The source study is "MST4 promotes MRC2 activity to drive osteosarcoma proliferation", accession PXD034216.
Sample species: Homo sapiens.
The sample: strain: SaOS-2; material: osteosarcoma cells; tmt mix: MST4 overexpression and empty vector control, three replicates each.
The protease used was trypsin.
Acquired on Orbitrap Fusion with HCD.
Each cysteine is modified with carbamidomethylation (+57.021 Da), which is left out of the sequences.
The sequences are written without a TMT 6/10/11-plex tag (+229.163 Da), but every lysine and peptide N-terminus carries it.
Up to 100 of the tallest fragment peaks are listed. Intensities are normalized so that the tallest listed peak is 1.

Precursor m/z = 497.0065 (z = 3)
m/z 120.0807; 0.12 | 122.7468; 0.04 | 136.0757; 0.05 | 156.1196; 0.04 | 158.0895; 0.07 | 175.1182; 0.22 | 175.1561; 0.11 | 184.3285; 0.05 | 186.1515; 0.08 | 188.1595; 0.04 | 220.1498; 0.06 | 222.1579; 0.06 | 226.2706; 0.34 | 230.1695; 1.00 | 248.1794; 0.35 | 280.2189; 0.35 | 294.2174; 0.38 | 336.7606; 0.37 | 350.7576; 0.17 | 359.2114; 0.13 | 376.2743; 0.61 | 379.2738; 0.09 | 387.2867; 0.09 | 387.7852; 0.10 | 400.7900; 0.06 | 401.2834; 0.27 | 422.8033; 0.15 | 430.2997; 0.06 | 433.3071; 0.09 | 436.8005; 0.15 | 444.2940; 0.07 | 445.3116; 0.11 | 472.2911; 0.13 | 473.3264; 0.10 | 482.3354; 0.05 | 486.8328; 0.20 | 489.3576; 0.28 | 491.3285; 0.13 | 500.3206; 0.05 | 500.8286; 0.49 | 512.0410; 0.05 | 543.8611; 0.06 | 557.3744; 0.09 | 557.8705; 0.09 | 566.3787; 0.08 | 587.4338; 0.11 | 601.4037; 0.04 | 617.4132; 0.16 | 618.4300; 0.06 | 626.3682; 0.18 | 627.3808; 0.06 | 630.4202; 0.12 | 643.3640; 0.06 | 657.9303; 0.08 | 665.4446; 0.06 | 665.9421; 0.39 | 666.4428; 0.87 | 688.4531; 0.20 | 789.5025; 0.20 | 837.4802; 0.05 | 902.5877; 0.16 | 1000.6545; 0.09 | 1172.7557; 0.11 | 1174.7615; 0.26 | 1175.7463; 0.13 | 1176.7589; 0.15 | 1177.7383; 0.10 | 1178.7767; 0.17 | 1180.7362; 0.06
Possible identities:
  KITAQIK | 0.90
  KLTAQLK | 0.05
The I/L forms fit the peaks equally well.
Mods: only the fixed ones; Elemental formula: C60[13C]12H128N13[15N]3O16; Calculated mass: 1488.0008 Da; Mass error: -2.1 ppm; Residues the ladder does not order: none
Fragment annotation for the first candidate:
  230.1695 intact tag
  294.2174 b1(2+)
  350.7576 b2(2+)
  376.2743 y1
  401.2834 b3(2+)
  436.8005 b4(2+)
  489.3576 y2
  491.3285 parent-NH3(3+)
  500.8286 b5(2+)
  557.3744 b6(2+)
  587.4338 b1
  617.4132 y3
  688.4531 y4
  789.5025 y5
  902.5877 y6
  1000.6545 b5